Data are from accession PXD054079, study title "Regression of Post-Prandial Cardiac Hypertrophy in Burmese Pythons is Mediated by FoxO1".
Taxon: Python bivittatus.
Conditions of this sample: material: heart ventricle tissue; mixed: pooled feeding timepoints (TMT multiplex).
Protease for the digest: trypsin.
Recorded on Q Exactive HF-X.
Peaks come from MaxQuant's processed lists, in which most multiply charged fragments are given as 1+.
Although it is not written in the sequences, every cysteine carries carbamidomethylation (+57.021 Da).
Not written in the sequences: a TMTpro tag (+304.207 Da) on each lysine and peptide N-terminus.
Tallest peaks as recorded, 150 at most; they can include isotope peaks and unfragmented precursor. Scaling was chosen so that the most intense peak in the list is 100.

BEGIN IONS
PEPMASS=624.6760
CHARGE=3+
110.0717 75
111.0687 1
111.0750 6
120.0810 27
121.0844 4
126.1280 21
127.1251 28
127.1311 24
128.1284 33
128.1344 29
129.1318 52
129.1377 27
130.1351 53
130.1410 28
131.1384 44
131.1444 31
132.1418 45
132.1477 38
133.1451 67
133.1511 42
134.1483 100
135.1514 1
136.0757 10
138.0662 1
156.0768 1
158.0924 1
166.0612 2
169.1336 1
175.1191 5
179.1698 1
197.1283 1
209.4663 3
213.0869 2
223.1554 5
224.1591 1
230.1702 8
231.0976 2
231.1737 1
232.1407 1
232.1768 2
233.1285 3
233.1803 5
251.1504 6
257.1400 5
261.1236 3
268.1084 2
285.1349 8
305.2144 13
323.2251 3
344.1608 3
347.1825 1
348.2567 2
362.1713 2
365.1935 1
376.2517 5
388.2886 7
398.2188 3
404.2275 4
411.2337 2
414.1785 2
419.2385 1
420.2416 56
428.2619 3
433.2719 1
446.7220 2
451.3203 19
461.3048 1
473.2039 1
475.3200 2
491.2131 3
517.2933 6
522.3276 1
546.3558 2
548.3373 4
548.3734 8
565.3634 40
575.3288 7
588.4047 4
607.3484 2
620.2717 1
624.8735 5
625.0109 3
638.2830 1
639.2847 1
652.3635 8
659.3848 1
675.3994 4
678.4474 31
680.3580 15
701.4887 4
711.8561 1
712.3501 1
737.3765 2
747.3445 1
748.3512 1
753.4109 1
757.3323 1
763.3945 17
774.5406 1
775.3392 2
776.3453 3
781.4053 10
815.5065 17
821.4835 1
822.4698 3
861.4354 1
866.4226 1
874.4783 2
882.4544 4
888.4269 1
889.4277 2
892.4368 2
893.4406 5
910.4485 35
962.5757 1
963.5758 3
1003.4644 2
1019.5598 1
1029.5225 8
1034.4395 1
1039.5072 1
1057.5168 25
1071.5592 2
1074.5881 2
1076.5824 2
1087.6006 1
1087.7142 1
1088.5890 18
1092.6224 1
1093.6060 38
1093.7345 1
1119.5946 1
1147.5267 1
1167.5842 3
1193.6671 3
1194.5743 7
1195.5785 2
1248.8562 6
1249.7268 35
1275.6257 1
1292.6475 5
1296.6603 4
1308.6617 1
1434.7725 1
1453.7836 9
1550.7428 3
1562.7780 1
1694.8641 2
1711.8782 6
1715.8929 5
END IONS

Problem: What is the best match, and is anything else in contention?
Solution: DPYTEFHLNK (prob. 99%)

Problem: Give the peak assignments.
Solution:
451.3203	y1
565.3634	y2
678.4474	y3
815.5065	y4
962.5757	y5
420.2416	b1
517.2933	b2
680.3580	b3
781.4053	b4
910.4485	b5
1057.5168	b6
1194.5743	b7
548.3373	y2-NH3
1074.5881	y6-NH3
1434.7725	y9-H2O
763.3945	b4-H2O
892.4368	b5-H2O
1039.5072	b6-H2O
652.3635	a3
753.4109	a4
882.4544	a5
1029.5225	a6
213.0869	int. TE-H2O
223.1554	int. HL-CO
231.0976	int. TE
233.1285	int. PY-CO
251.1504	int. HL
257.1400	int. FH-CO
261.1236	int. PY
285.1349	int. FH
344.1608	int. PYT-H2O
362.1713	int. PYT
365.1935	int. HLN
398.2188	int. FHL
414.1785	int. EFH
491.2131	int. PYTE
638.2830	int. PYTEF
775.3392	int. PYTEFH
110.0717	immonium H
120.0810	immonium F
136.0757	immonium Y
305.2144	whole tag
126.1280	reporter ion
127.1251	reporter ion
127.1311	reporter ion
128.1284	reporter ion
128.1344	reporter ion
129.1318	reporter ion
129.1377	reporter ion
130.1351	reporter ion
130.1410	reporter ion
131.1384	reporter ion
131.1444	reporter ion
132.1418	reporter ion
132.1477	reporter ion
133.1451	reporter ion
133.1511	reporter ion
134.1483	reporter ion
135.1514	reporter ion
111.0750	immonium H iso1
121.0844	immonium F iso1
224.1591	int. HL-CO iso1
1195.5785	b7 iso1

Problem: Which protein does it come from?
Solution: Collagen alpha-1(XII) chain (COL12A1, A0A9F2NBY7), residues 488 to 497.

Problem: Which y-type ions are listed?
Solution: y1, y2, y3, y4 and y5.